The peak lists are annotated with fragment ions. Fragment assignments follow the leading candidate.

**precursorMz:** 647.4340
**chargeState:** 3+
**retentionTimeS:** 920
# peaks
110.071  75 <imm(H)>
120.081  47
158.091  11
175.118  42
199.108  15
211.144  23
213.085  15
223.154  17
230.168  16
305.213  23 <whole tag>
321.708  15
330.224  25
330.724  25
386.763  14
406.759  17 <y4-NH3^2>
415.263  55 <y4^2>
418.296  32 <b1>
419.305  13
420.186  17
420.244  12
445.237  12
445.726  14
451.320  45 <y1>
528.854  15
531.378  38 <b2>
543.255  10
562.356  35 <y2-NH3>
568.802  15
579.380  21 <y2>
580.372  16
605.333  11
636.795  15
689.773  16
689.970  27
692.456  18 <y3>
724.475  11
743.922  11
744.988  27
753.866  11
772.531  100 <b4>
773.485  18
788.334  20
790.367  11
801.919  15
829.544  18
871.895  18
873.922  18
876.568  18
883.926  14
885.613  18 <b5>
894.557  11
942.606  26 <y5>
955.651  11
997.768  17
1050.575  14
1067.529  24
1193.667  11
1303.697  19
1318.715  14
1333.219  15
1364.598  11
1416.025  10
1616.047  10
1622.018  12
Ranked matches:
- (tmtpro)-LIQLLLLHLQK(tmtpro)	secure, 99%
Formula: C80[13C]14H164N18[15N]4O20
Error: -2.1 ppm
Explained intensity: 37%
Cleavages seen: 9 of 10
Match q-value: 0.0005
Protein match: Integrator complex subunit 5 (INTS5, Q6P9B9)
Position in protein: 438-448
Species: Homo sapiens
Observed mass: 1939.280 Da
Residues the ladder does not order: Q3-L4

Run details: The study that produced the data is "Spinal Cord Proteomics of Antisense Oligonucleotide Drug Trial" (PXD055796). Sample from Homo sapiens. Sample conditions: run type: fraction series; material: spinal cord tissue; extract: high-pH reversed-phase peptide fraction; fraction: 86. The proteins were cleaved with trypsin. Instrument and fragmentation method: Orbitrap Astral, HCD.